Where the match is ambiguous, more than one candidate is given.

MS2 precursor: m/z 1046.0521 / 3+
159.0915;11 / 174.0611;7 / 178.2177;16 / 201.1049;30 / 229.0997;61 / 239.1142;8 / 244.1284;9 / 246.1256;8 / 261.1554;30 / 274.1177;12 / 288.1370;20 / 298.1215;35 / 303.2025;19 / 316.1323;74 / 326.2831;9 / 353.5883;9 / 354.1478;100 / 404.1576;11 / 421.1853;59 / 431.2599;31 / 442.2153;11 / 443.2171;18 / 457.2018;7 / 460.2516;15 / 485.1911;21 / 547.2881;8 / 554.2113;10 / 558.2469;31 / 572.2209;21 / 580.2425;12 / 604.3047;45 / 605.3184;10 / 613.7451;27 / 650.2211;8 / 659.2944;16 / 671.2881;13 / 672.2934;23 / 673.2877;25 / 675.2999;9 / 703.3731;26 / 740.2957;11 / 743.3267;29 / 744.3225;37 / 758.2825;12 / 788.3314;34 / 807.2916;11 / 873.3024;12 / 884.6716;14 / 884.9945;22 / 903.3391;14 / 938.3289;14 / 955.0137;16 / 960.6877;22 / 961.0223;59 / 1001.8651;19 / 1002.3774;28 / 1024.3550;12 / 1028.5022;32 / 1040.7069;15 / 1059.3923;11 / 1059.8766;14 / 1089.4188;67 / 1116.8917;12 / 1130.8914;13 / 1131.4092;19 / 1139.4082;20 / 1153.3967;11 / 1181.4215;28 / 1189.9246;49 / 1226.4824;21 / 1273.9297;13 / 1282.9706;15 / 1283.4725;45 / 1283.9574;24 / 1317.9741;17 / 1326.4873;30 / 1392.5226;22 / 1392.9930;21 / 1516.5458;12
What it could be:
- C[Pyro-carbamidomethyl]IPMSWTC[Carbamidomethyl]DKEDDC[Carbamidomethyl]EHGEDETHC[Carbamidomethyl]NK (confidence 70%)
Precursor neutral mass: 3135.134 Da
Explained peaks: 354.1478 = b3, 316.1323 = int(PMS), 1089.4188 = y9, 229.0997 = a2, 421.1853 = y3, 961.0223 = y23+++ iso1, 1189.9246 = y19++, 1283.4725 = y20++ iso1, 298.1215 = int(PMS-H2O), 788.3314 = y6, 558.2469 = y4, 1326.4873 = y21++, 261.1554 = y2, 1181.4215 = y19-NH3++, 613.7451 = y10++, 960.6877 = y23+++, 485.1911 = b4, 1226.4824 = y10, 572.2209 = b5, 1139.4082 = y18++, 1317.9741 = y21-NH3++, 659.2944 = y5, 1282.9706 = y20++, 1130.8914 = y18-NH3++, 758.2825 = y12++, 274.1177 = int(SW), 873.3024 = y14++, 404.1576 = y3-NH3, 159.0915 = immonium W, 1059.3923 = y17++, 740.2957 = b6-H2O, 554.2113 = b5-H2O, 244.1284 = y2-NH3, 239.1142 = int(TH), 246.1256 = int(SW-CO)

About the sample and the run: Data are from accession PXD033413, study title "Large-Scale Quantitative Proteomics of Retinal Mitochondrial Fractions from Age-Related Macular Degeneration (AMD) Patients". Origin (species): Homo sapiens. Recorded for this sample: material: retinal pigment epithelium, organelle-enriched fraction; clinical group: early AMD (Minnesota Grading System stage 2). Protease: trypsin. Data acquired on Orbitrap Fusion Lumos.